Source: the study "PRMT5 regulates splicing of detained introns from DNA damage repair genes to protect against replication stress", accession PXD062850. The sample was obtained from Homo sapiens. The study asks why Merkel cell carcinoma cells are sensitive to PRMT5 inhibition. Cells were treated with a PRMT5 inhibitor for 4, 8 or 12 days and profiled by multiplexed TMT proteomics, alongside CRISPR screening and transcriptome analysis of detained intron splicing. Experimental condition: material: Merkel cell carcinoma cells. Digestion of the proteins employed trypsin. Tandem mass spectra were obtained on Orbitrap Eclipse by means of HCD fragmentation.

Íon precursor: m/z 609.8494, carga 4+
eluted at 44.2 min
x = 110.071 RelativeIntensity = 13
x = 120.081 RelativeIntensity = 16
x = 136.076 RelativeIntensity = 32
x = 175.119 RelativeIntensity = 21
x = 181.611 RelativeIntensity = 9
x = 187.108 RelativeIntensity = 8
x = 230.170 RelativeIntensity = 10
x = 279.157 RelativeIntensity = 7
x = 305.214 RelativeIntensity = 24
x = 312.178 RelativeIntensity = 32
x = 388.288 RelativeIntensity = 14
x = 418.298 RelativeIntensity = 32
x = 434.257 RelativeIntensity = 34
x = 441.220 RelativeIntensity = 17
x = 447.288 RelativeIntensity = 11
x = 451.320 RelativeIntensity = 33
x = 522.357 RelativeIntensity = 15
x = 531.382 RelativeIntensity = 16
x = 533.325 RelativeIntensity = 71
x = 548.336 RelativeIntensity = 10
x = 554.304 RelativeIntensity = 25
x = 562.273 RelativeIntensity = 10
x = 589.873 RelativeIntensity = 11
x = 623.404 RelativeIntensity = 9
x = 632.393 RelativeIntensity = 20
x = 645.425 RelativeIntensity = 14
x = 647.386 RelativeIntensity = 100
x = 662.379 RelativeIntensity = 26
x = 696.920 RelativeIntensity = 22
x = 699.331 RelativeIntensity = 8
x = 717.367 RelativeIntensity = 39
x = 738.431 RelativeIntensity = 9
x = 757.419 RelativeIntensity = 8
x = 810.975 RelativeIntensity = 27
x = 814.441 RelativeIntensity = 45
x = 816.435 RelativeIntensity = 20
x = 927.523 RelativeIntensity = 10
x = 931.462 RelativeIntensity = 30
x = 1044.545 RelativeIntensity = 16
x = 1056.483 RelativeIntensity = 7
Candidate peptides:
* [+304.2071]-EVVNK[+304.2071]DVLDVYIEHR (confidence 99%)
Molecular formula: C97[13C]14H180N24[15N]4O32; Calculated mass: 2435.3670 Da; Error: +0.6 ppm; Share of listed intensity explained: 67%; Backbone bonds with an ion: 13 of 14; From protein: DNA replication licensing factor MCM7 (MCM7, P33993); Location: 92-106; Species: Homo sapiens
Peak identities:
m/z 110.071: imm(H)
m/z 136.076: imm(Y)
m/z 175.119: y1
m/z 305.214: intact tag
m/z 312.178: y2
m/z 434.257: b1
m/z 441.220: y3
m/z 533.325: b2
m/z 548.336: internal K[+304.2071]D
m/z 554.304: y4
m/z 589.873: b5++
m/z 632.393: b3
m/z 647.386: b6++
m/z 662.379: internal NK[+304.2071]D
m/z 696.920: b7++
m/z 717.367: y5
m/z 810.975: b9++
m/z 816.435: y6
m/z 931.462: y7
m/z 1044.545: y8